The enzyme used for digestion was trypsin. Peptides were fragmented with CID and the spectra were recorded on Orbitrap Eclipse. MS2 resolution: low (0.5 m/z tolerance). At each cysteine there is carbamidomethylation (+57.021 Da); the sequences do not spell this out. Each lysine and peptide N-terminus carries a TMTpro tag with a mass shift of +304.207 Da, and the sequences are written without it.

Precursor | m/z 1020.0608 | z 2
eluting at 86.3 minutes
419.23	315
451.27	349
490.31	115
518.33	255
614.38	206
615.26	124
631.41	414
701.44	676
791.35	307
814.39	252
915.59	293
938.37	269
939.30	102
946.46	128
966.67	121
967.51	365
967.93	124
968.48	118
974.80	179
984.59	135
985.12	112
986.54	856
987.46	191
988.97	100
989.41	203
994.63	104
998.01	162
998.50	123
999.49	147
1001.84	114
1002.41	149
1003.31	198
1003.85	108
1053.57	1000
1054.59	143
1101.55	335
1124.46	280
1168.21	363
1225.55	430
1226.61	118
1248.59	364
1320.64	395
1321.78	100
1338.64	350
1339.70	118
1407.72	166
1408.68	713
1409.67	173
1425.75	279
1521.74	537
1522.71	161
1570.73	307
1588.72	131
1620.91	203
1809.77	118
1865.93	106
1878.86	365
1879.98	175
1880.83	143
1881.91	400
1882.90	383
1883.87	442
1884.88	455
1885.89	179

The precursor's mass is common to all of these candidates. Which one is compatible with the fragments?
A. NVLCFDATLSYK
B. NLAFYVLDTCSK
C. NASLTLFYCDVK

A, namely NVLCFDATLSYK.

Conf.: 0.99
Explained peaks: b1 (419.23), y1 (451.27), a2 (490.31), b2 (518.33), y2 or b3-NH3 (614.38), b3 (631.41), y3 (701.44), b4 (791.35), y4 (814.39), y5 (915.59), b5 (938.37), b5 isotope (939.30), y6 (986.54), y6 isotope (987.46), b6 (1053.57), b6 isotope (1054.59), y7 (1101.55), b7 (1124.46), b8 (1225.55), b8 isotope (1226.61), y8 (1248.59), b9-H2O (1320.64), b9-H2O isotope (1321.78), b9 (1338.64), b9 isotope (1339.70), b10-H2O (1407.72), y9 (1408.68), y9 isotope (1409.67), b10 (1425.75), y10 (1521.74), y10 isotope (1522.71), b11-H2O (1570.73), b11 (1588.72), y11 (1620.91)